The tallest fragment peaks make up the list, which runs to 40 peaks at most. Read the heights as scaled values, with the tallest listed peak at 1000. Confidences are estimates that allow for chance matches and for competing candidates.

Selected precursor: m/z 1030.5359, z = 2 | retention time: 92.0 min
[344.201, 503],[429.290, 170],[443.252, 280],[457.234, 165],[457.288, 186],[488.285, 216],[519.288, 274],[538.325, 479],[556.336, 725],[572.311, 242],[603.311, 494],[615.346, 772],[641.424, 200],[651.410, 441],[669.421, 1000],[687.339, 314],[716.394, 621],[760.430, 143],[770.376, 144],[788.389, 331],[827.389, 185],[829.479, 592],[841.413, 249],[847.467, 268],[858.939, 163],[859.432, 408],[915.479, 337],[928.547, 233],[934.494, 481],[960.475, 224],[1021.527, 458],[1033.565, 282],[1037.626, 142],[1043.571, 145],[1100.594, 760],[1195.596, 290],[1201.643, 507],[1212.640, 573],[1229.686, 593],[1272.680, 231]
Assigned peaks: y4 488.285, y5 +D 603.311, y6 +L 716.394, y7 +L 829.479, y8 +V 928.547, y9 +D 1043.571, y10 +G 1100.594, y11 +T 1201.643, y12 +A 1272.680, y16++ 858.939, y17++ +L 915.479, b3 +VML 344.201, b4 +L 457.288, b5 +D 572.311, b6 +D 687.339, b7 +T 788.389, b8 +A 859.432, b9 +T 960.475, b7-H2O 770.376, b8-H2O 841.413, a4 429.290, precursor-H2O++ 1021.527
Candidate peptides:
1. VMLLDDTATGDVLLDEALR: confident, 99%
Modifications: none; Elemental formula: C88H150N22O32S; Theoretical neutral mass: 2059.0507 Da; Error: +3.2 ppm; Explained intensity: 51%; Backbone bonds with an ion: 14 of 18; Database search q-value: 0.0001; Precursor neutral mass: 2059.057 Da; Order not fixed by the main ion series: V1-M2, E16-R19

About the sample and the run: Origin (species): Adineta vaga. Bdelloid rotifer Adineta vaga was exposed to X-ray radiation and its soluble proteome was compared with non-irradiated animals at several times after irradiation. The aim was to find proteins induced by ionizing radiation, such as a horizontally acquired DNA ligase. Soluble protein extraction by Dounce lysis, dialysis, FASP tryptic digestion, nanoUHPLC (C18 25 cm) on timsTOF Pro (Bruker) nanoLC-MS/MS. Conditions of this sample: material: whole animal soluble protein extract. Protein cleavage by trypsin. MS instrument: timsTOF Pro.